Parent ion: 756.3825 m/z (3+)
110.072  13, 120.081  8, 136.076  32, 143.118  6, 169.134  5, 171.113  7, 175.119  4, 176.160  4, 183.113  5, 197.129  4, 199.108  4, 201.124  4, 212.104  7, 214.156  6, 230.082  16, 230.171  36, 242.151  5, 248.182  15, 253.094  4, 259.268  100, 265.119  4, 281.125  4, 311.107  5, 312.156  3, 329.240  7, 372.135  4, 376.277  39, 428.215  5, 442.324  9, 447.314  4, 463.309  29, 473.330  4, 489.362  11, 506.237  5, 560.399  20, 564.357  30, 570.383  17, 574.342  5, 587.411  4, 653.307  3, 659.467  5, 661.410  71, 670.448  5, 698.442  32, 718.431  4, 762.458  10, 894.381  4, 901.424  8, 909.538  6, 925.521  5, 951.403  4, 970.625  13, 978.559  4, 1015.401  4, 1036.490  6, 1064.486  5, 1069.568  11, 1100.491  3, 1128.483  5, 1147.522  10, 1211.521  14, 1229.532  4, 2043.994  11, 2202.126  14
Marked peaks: 376.28 is y1 +K[+229.1629] | 463.31 is y2 +S | 564.36 is y3 +T | 661.41 is y4 +P | 762.46 is y5 +T | 925.52 is y6 +Y | 311.11 is b2 +YM[+15.9949] | 1015.40 is b8 | 1128.48 is b9 +L | 1229.53 is b10 +T | 894.38 is b7-CH4SO | 951.40 is b8-CH4SO | 1064.49 is b9-CH4SO | 1211.52 is b10-H2O | 1100.49 is a9 | 110.07 is H immonium | 120.08 is F immonium | 136.08 is Y immonium | 230.17 is tag ion
First choice: YM[+15.9949]TFFHDGLTIYTPTSK[+229.1629] - 99%
Modifications: oxidation on M2 and a TMT 6/10/11-plex tag on K17
Molecular formula: C103[13C]4H156N21[15N]O30S
Error: +3.2 ppm
Intensity explained: 43%
Protein match: General stress protein 26 (ydaG, P80238)

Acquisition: The sample analysed here came from Bacillus subtilis PY79. Peptides were generated by digestion with trypsin. Which instrument? Orbitrap Fusion.